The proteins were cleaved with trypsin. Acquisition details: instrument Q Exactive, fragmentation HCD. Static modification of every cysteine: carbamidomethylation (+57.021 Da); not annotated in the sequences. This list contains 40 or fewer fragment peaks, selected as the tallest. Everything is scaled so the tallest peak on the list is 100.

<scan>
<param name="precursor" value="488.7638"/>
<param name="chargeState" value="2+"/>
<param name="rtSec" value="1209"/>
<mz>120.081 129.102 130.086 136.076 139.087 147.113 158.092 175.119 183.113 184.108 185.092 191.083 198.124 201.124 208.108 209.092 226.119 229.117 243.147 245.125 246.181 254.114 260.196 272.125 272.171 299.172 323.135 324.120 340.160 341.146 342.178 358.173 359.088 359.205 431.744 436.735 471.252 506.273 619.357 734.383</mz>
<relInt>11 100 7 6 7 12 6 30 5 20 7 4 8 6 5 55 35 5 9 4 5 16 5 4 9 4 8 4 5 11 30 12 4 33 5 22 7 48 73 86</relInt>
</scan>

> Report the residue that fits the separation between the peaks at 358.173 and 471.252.
Gap of 113.079 observed, consistent with residue mass 113.084 for leucine or isoleucine (L/I).

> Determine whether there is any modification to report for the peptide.
No, nothing to report.

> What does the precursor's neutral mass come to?
Neutral mass: 975.513 Da; formula: (m/z − 1.00728) × 2.

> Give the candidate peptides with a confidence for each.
{"NKDIFPSR": "very high, 99%"}

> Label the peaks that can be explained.
m/z 120.081: Imm-F
m/z 158.092: y1-NH3
m/z 175.119: y1
m/z 185.092: PS internal
m/z 201.124: DI-CO internal
m/z 226.119: b2-NH3
m/z 229.117: DI internal
m/z 243.147: b2
m/z 245.125: y2-NH3
m/z 340.160: b3-H2O
m/z 341.146: b3-NH3
m/z 342.178: y3-NH3
m/z 358.173: b3
m/z 359.205: y3
m/z 431.744: y7++
m/z 471.252: b4
m/z 506.273: y4
m/z 619.357: y5
m/z 734.383: y6

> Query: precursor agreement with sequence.
Referenced to the computed m/z of 488.7642, the error is -0.7 ppm.

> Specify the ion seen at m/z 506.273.
m/z 506.273 represents y4, namely the last 4 residues (FPSR), charge 1+.

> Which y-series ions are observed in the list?
y1, y3, y4, y5, y6 and y7.